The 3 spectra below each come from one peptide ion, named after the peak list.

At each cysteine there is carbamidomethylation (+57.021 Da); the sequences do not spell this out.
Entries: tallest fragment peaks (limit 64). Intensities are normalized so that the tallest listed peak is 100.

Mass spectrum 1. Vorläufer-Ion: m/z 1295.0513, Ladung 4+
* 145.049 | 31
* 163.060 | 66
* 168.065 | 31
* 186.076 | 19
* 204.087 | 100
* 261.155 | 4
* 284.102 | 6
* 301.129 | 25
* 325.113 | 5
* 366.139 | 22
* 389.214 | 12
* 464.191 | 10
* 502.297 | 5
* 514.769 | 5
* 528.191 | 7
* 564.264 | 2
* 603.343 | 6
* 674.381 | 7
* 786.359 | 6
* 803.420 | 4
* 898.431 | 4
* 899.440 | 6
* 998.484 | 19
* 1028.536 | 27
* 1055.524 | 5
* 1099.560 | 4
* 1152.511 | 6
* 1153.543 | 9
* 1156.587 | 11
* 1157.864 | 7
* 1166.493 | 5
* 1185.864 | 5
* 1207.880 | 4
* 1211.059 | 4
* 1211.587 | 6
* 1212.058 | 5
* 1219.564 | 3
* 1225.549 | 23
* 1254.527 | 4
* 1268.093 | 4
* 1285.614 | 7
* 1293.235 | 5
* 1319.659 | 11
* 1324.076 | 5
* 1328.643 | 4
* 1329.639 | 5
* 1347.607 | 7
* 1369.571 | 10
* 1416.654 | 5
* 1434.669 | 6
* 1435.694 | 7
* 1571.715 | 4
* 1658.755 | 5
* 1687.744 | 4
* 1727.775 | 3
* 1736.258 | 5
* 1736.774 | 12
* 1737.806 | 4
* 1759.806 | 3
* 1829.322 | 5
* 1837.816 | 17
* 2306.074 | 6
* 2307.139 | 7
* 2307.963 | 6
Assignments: {"y2": 261.155, "y4": 389.214, "y5": 502.297, "y6": 603.343, "y7": 674.381, "y8": 803.420, "y10": 1028.536, "y10++": 514.769, "y11": 1099.560, "y12": 1156.587, "y13": 1319.659, "y14": 1434.669, "y15": 1571.715, "y16": 1658.755, "y17": 1759.806, "y22": 2306.074, "y22++": 1153.543, "y23++": 1211.059, "b2": 301.129, "b3": 464.191, "b9": 1166.493, "y14-H2O": 1416.654, "ox HexNAc-2H2O": 168.065, "ox HexNAc-H2O": 186.076, "ox HexNAc": 204.087, "ox HexHexNAc": 366.139, "ox Hex2HexNAc": 528.191, "Y0+++": 1157.864, "Y1+++": 1225.549, "Y2+++": 1293.235, "Y1++": 1837.816}
Suggested sequence: YHYNCSLLDGTQLFTSHDYGAPQEATLGANK with an N-glycan of about 1705 Da, composition not settled, taking the precursor as the M+1 isotope peak (prob. 0.90)

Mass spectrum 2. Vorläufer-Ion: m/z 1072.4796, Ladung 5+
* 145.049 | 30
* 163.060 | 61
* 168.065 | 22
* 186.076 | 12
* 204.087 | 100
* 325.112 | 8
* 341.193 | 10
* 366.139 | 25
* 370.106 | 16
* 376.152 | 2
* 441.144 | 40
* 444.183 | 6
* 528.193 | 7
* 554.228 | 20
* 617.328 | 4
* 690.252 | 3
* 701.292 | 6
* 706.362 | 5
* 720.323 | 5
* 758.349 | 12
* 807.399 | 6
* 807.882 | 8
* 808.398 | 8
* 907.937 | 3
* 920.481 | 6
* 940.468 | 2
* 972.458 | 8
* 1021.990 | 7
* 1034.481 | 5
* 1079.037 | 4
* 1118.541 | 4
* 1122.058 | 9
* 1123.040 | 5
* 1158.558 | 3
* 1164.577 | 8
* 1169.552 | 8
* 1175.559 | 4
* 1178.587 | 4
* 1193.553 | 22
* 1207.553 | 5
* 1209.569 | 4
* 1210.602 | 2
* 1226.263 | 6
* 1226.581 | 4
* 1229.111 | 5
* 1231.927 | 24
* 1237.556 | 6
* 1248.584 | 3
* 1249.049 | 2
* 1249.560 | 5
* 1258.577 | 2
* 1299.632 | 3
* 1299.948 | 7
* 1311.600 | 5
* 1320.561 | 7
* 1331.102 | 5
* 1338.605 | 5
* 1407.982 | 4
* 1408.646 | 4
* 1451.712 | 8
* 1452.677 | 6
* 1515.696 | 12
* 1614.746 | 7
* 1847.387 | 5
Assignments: {"y3": 341.193, "y6": 706.362, "y7": 807.399, "y8": 920.481, "y11": 1311.600, "y13": 1515.696, "y13++": 758.349, "y14": 1614.746, "y14++": 807.882, "y16++": 907.937, "y17++": 972.458, "y18++": 1021.990, "y20++": 1122.058, "y21++": 1178.587, "y22++": 1229.111, "b4": 444.183, "b6": 720.323, "b9": 1034.481, "ox HexNAc-2H2O": 168.065, "ox HexNAc-H2O": 186.076, "ox HexNAc": 204.087, "ox HexHexNAc": 366.139, "ox Hex2HexNAc": 528.193, "Y1+++": 1231.927, "Y2+++": 1299.632, "Y1++": 1847.387, "int. M[+15.9949]DI": 376.152}
Suggested sequence: RGDDLYTNVTISLVESLVGFEM[+15.9949]DITHLDGHK with an N-glycan of about 1867 Da, composition not settled, taking the precursor as the M+1 isotope peak (prob. 0.90)

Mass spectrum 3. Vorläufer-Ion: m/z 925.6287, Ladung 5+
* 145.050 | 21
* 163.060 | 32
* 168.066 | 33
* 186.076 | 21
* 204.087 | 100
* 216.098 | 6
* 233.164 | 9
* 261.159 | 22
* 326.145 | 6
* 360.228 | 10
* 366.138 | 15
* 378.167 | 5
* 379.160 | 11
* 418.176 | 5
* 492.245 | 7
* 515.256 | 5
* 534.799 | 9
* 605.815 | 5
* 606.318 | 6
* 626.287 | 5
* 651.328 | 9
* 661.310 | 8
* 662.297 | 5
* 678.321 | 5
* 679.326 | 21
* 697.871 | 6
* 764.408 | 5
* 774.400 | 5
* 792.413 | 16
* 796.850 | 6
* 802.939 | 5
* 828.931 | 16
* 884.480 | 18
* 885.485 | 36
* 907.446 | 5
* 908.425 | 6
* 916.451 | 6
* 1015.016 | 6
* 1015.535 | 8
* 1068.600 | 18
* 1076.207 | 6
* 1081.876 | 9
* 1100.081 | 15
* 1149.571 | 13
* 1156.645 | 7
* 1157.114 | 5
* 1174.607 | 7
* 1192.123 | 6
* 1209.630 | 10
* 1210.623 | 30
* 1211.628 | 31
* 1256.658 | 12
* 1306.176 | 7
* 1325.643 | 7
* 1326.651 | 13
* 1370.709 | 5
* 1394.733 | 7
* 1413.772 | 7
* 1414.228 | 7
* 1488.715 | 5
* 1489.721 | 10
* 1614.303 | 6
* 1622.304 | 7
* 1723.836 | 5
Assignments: {"y9": 1068.600, "y9++": 534.799, "y14++": 828.931, "y15++": 885.485, "y17++": 1015.016, "y19++": 1100.081, "y21++": 1192.123, "y22++": 1256.658, "y23++": 1306.176, "b4": 418.176, "b13-H2O": 1325.643, "b13-NH3": 1326.651, "b17-H2O": 1723.836, "b27-H2O++": 1489.721, "ox HexNAc-2H2O": 168.066, "ox HexNAc-H2O": 186.076, "ox HexNAc": 204.087, "ox HexHexNAc": 366.138, "Y0+++": 1081.876, "Y1+++": 1149.571, "Y0++": 1622.304, "int. NT": 216.098}
Suggested sequence: AMN[+1378.4757]TSQVEALGIQMLPGYRDPYHGRPLTK isolated at M+2 (prob. 0.90)
Calculated monoisotopic mass: 4621.1086 Da | Matched intensity: 47% | Bonds covered: 9 of 28 | Source protein: Procollagen galactosyltransferase 1 (COLGALT1, Q8NBJ5) | Species: Homo sapiens

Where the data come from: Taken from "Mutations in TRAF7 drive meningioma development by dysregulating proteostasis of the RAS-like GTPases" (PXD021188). Organism(s): Homo sapiens. Cleavage enzyme: trypsin. The peptides were measured on Q Exactive HF.